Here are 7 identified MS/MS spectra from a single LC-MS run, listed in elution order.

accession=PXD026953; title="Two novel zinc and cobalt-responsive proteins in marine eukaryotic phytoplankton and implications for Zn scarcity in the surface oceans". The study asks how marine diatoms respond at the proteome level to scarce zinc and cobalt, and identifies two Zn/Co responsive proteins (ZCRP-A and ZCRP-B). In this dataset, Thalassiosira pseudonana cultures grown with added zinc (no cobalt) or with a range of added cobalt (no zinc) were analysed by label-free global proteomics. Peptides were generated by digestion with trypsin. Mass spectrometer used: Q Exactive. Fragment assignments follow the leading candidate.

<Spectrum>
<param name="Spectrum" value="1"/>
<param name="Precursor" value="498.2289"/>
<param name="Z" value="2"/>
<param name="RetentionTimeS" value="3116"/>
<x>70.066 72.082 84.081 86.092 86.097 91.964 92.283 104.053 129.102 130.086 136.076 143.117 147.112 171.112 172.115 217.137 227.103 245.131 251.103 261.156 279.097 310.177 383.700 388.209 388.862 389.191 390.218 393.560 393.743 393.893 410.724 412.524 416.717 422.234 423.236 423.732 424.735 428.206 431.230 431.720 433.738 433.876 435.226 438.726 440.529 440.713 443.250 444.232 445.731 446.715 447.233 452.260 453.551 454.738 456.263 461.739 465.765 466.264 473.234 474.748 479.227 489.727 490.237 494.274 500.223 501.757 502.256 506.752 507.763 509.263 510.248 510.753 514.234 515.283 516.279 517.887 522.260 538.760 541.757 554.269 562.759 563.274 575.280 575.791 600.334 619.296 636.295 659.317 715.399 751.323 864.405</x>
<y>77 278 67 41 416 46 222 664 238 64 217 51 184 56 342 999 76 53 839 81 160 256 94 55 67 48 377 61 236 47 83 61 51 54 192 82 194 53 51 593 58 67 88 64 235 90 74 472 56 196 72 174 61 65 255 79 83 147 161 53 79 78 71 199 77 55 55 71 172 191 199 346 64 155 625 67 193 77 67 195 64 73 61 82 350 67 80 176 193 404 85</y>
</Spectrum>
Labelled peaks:
  147.112 y1 +K
  310.177 y2 +Y
  522.260 y4 +PD
  636.295 y5 +N
  751.323 y6 +D
  864.405 y7 +I
  245.131 b2 +MI
  129.102 y1-H2O
  130.086 y1-NH3
  217.137 a2
  70.066 P immonium
  84.081 K-NH3 immonium
  86.097 L/I immonium
  104.053 M immonium
  136.076 Y immonium
Ranked matches:
1) MIDNPDYK, very strong, 99%
Molecular formula: C43H66N10O15S | Backbone bonds with an ion: 6 of 7

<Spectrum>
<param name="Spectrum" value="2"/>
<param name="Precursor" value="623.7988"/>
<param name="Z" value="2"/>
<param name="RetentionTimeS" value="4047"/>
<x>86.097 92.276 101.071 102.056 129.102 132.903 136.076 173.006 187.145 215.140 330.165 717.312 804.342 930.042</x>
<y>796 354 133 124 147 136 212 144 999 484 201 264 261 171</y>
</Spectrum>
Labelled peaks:
  717.312 y6
  804.342 y7 +S
  215.140 b2 +TI
  330.165 b3 +D
  187.145 a2
  86.097 L/I immonium
Ranked matches:
1) TIDISPTDDNR, strong, 90%
Molecular formula: C50H83N15O22 | Backbone bonds with an ion: 4 of 10 | From protein: RL28, ribosomal protein 28 60S large ribosomal subunit (RL28, B8BS56)

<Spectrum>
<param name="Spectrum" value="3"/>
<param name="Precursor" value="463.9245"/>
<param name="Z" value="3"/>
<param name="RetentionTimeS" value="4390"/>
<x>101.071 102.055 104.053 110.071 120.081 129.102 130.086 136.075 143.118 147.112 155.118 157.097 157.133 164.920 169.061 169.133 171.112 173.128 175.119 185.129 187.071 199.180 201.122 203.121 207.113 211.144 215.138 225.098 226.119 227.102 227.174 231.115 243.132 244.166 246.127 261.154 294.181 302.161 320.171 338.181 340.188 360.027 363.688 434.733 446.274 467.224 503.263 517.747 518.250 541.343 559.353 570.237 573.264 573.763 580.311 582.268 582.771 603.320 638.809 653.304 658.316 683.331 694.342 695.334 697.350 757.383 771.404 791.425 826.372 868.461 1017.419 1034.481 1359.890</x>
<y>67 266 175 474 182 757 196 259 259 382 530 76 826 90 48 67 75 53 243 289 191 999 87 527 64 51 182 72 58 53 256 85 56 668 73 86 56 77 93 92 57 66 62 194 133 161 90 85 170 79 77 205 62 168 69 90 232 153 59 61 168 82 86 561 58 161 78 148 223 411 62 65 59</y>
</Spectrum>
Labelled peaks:
  175.119 y1 +R
  771.404 y7
  868.461 y8 +P
  434.733 y8^2+
  503.263 y9^2+ +H
  603.320 y11^2+ +LS
  185.129 b2 +AI
  157.133 a2
  320.171 int LSH-H2O
  338.181 int LSH
  110.071 H immonium
Ranked matches:
1) AILSHPPNTINGR, strong, 90%
Molecular formula: C60H100N20O18 | Backbone bonds with an ion: 5 of 12

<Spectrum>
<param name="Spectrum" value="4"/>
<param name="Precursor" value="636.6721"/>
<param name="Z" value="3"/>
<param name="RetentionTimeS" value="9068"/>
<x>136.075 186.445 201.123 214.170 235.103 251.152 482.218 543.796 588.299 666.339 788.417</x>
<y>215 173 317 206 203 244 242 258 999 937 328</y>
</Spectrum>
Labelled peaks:
  588.299 y5
  788.417 y7 +SI
  251.152 b2 +HL
  482.218 b4 +AC[Carbamidomethyl]
  666.339 b6 +LA
  201.123 int LS
Ranked matches:
1) HLAC[Carbamidomethyl]LALNNLSIPTENK, strong, 90%
Molecular formula: C82H138N24O26S | Backbone bonds with an ion: 5 of 16

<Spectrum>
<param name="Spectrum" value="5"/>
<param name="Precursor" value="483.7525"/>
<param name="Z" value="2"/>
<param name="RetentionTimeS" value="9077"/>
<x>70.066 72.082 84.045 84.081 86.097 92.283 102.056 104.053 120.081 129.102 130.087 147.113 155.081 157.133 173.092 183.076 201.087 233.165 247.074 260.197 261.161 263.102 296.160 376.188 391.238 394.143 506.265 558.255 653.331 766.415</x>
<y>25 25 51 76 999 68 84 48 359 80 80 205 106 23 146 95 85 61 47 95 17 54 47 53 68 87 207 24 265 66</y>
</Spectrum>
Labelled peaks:
  147.113 y1 +K
  260.197 y2 +I
  391.238 y3 +M
  506.265 y4 +D
  653.331 y5 +F
  766.415 y6 +L
  201.087 b2 +EA
  129.102 y1-H2O
  130.087 y1-NH3
  183.076 b2-H2O
  296.160 b3-H2O
  558.255 b5-H2O
  102.056 a1
  173.092 a2
  233.165 int LF-CO
  247.074 int DM
  261.161 int LF
  263.102 int FD
  376.188 int LFD
  394.143 int FDM
  84.045 E-H2O immonium
  84.081 K-NH3 immonium
  86.097 L/I immonium
  104.053 M immonium
  120.081 F immonium
Ranked matches:
1) EALFDMIK, very strong, 99%
Molecular formula: C44H71N9O13S | Backbone bonds with an ion: 6 of 7 | From protein: Solute-binding protein family 5 domain-containing protein (THAPSDRAFT_bd938, B8LEL7)

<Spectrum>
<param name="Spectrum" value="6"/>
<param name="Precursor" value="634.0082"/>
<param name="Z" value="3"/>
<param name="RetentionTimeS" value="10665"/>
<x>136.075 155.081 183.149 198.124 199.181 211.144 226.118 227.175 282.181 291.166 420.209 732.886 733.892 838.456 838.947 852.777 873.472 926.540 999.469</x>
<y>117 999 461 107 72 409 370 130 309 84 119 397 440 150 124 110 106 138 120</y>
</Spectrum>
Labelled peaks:
  291.166 y3 +SGK
  420.209 y4 +E
  999.469 y9
  732.886 y14^2+
  873.472 y17^2+ +APL
  155.081 b2 +GP
  226.118 b3 +A
  198.124 a3
  183.149 int PL-CO
  211.144 int PL
  282.181 int APL
Ranked matches:
1) GPAPLPLALAHLDVDESGK, strong, 90%
Molecular formula: C85H138N22O27 | Backbone bonds with an ion: 6 of 18 | From protein: plastoquinol--plastocyanin reductase (THAPSDRAFT_270229, B8BVG6)

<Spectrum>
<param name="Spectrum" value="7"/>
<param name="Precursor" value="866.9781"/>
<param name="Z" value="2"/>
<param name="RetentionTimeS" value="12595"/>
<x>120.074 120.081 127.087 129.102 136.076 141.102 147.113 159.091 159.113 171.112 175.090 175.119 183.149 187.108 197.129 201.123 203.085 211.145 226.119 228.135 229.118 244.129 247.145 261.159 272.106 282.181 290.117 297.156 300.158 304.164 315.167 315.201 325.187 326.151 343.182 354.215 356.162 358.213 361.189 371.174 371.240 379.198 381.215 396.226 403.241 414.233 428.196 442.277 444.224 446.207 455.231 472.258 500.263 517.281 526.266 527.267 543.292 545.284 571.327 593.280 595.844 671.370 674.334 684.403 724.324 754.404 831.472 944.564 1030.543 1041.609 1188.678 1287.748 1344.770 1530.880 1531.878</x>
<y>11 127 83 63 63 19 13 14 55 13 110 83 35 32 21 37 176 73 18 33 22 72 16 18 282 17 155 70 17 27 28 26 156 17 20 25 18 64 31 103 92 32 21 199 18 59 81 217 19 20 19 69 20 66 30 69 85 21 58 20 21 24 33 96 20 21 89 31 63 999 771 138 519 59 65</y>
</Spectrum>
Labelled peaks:
  175.119 y1 +R
  371.240 y3 +PV
  442.277 y4 +A
  571.327 y5 +E
  684.403 y6 +L
  831.472 y7 +F
  944.564 y8 +L
  1041.609 y9 +P
  1188.678 y10 +F
  1287.748 y11 +V
  1344.770 y12 +G
  1530.880 y14 +SV
  203.085 b2 +AM
  290.117 b3 +S
  446.207 b5 +VG
  354.215 y3-NH3
  272.106 b3-H2O
  371.174 b4-H2O
  428.196 b5-H2O
  527.267 b6-H2O
  674.334 b7-H2O
  175.090 a2
  159.113 int SV-CO
  183.149 int PL-CO
  187.108 int SV
  197.129 int PV
  211.145 int PL
  226.119 int SVG-H2O
  244.129 int SVG
  247.145 int VF
  261.159 int LF
  304.164 int GVF
  358.213 int FPL
  120.081 F immonium
  1531.878 y14 M+1
Ranked matches:
1) AMSVGVFPLFLEAPVR, very strong, 99%
Molecular formula: C82H129N19O20S | Backbone bonds with an ion: 13 of 15 | From protein: Uncharacterized protein (THAPSDRAFT_22483, B8C0M3)